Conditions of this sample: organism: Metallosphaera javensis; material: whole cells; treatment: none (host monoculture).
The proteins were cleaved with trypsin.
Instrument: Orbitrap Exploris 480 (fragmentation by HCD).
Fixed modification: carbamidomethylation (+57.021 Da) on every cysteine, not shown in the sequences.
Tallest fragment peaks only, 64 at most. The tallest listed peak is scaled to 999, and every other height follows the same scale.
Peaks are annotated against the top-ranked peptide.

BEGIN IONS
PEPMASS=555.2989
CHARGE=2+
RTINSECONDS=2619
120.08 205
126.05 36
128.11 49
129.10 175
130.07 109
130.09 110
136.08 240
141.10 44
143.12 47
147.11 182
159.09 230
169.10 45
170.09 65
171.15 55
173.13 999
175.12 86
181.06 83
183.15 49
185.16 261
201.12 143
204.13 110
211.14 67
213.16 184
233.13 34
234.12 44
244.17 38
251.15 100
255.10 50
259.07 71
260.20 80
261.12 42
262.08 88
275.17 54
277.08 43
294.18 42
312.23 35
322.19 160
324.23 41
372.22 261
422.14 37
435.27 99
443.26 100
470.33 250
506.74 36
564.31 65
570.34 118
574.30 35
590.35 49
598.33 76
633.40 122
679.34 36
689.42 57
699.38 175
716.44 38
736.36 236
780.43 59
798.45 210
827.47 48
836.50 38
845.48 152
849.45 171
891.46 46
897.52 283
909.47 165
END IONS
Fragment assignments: 173.13 -> a(2), 470.33 -> y(4), 136.08 -> imm Y, 147.11 -> y(1), 129.10 -> y(1)-H2O, 909.47 -> y(7), 845.48 -> y(7)-CH4SO, 201.12 -> b(2), 633.40 -> y(5), 130.09 -> y(1)-NH3, 260.20 -> y(2), 780.43 -> y(6), 891.46 -> y(7)-H2O, 324.23 -> internal-PLL, 716.44 -> y(6)-CH4SO
Shortlist:
* SIEM(ox)YPLLK - 95%
* SLEM(ox)YPLLK - 5%
The sequence fits with Ile and with Leu.
Formula: C51H84N10O15S; Calculated mass: 1108.5838 Da; Precursor mass error: -0.5 ppm; Matched intensity: 38%; Bond coverage: 6 of 8; Precursor neutral mass: 1108.583 Da; Order not shown by the fragments: S1-I2, P6-L7
Probably mixed in: VIVVEANPLR (2+), giving 175.12 -> y(1), 213.16 -> b(2), 312.23 -> b(3), 570.34 -> y(5), 699.38 -> y(6), 798.45 -> y(7), 897.52 -> y(8)